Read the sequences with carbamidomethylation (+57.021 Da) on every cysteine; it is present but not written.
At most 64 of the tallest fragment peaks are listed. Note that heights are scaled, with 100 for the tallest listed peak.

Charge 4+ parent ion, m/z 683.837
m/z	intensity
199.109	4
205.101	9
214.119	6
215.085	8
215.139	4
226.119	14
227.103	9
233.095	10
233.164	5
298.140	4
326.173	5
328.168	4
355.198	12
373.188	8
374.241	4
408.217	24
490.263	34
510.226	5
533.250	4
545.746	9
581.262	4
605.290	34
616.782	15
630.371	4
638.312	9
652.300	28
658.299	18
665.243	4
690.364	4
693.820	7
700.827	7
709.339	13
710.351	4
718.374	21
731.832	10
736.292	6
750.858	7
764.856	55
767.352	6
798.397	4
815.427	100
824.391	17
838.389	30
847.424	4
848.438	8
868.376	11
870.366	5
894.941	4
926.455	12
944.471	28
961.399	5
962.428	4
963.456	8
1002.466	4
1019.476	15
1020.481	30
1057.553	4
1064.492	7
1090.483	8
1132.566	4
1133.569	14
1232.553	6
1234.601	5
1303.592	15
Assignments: {"y4": 490.263, "y5 +D": 605.290, "y6 +L": 718.374, "y7 +P": 815.427, "y7 2+": 408.217, "y8 +E": 944.471, "y9 +I": 1057.553, "b3 +AAA": 214.119, "b12": 1232.553, "b12 2+": 616.782, "b13 +A": 1303.592, "b13 2+": 652.300, "b14 2+ +P": 700.827, "b15 2+ +Q": 764.856, "b16 2+ +F": 838.389, "b17 2+ +I": 894.941, "y7-NH3": 798.397, "y8-H2O": 926.455, "int. PE-CO": 199.109, "int. PQ": 226.119, "int. PE": 227.103, "int. APE": 298.140, "int. PLD": 326.173, "int. PEK": 355.198, "int. PQF": 373.188, "int. PEKPDA": 638.312}
Proposed peptides:
1) AAAPEKPDAEHDAPQFIEPLDSIDR 99%
Modified residues: none
Calculated monoisotopic mass: 2731.3089 Da
Explained intensity: 62%
Bonds covered: 11 of 24
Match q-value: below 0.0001
Order not fixed by the main ion series: P4-D12, S22-R25

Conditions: Digestion protease: trypsin. Dissociation method: HCD.